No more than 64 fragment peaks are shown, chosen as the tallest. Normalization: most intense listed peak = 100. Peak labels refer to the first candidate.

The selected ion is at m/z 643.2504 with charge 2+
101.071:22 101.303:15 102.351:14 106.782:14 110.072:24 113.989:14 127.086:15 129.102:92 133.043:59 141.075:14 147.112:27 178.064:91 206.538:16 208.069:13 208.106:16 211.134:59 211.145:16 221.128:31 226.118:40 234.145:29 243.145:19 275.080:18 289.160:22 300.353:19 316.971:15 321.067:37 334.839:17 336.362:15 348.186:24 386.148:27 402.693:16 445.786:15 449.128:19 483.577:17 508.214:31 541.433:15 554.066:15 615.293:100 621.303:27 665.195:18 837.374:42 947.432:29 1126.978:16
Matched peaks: 234.145 y2 +KS; 348.186 y3 +N; 508.214 y4 +C[+57.0215]; 621.303 y5 +L; 837.374 y7 +TD; 321.067 b2 +C[+57.0215]C[+57.0215]; 449.128 b3 +Q; 665.195 b5 +TD; 947.432 y8-H2O; 133.043 a1; 101.071 immonium Q
Leading candidate: C[+57.0215]C[+57.0215]QTDLC[+57.0215]NKS, 99%
PTMs: carbamidomethylation on C1, carbamidomethylation on C2 and carbamidomethylation on C7; Chemical formula: C47H80N16O20S3; Matched intensity: 28%; Measured neutral mass: 1284.486 Da; Order not shown by the fragments: T4-D5, K9-S10

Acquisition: The specimen is from Actinia fragacea. Conditions of this sample: material: nematocysts; extract: SDT buffer protein extract, trypsin digest. The sample was digested using trypsin. Measured on Q Exactive HF.